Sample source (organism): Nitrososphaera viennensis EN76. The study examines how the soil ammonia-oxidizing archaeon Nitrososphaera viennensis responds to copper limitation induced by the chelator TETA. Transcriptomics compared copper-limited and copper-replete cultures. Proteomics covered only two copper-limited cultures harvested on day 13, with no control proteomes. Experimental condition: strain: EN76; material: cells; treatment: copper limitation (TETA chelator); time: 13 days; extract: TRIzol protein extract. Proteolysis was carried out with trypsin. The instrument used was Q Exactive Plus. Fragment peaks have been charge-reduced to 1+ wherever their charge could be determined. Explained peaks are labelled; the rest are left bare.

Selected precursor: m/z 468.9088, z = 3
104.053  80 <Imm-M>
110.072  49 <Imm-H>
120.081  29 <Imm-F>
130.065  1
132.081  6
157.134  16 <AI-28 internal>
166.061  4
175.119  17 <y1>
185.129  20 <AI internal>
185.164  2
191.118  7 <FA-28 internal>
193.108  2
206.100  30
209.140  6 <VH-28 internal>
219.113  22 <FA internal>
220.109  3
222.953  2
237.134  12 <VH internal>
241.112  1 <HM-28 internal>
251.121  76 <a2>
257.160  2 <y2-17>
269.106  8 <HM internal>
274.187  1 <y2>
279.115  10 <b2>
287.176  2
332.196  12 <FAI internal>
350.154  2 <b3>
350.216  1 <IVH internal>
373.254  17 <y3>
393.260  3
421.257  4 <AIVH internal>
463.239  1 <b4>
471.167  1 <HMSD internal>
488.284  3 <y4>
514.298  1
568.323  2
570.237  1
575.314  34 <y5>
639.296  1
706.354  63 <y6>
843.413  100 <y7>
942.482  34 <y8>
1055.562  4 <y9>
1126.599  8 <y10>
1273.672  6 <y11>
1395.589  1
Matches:
#1 MFAIVHMSDVVR (firm)
Mods: none; Molecular formula: C62H101N17O16S2; Calculated mass: 1403.7054 Da; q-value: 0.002; Source protein: DNA-directed RNA polymerase subunit Rpo7 (rpoE', A0A060HG43); Taxon: Nitrososphaera viennensis; Termini: one end was not made by the enzyme; Order not shown by the fragments: none